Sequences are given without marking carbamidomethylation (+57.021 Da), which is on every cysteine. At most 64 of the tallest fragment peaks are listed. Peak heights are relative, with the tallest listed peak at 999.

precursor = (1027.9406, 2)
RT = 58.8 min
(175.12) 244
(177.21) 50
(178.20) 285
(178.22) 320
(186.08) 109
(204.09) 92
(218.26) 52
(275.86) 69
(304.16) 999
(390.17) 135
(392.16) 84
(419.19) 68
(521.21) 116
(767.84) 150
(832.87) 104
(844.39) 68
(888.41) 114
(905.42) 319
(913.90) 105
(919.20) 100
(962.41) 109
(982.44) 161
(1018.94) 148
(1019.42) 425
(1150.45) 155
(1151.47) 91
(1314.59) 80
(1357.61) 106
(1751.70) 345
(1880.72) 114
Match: MPYECGPSLDVCARDER
Probability: 0.99
Close rivals: n/a
Mods: only the fixed ones | Molecular formula: C83H131N25O30S3 | Calculated monoisotopic mass: 2053.8656 Da | Mass error: +0.5 ppm | Cleavages seen: 8 of 16 | Precursor neutral mass: 2053.867 Da
Fragment matches:
175.12: y1
304.16: y2
419.19: y3
905.42: y7
767.84: y13(2+)
913.90: y15(2+)
962.41: y16(2+)
392.16: b3
521.21: b4
1150.45: b10
1751.70: b15
888.41: y7-17
1357.61: y12-17
1018.94: p-18(2+)
1019.42: p-17(2+)
390.17: int. PYE

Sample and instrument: Sample: Macaca mulatta. Proteolysis was carried out with trypsin. MS2 spectra: HCD, acquired on Orbitrap Fusion Lumos.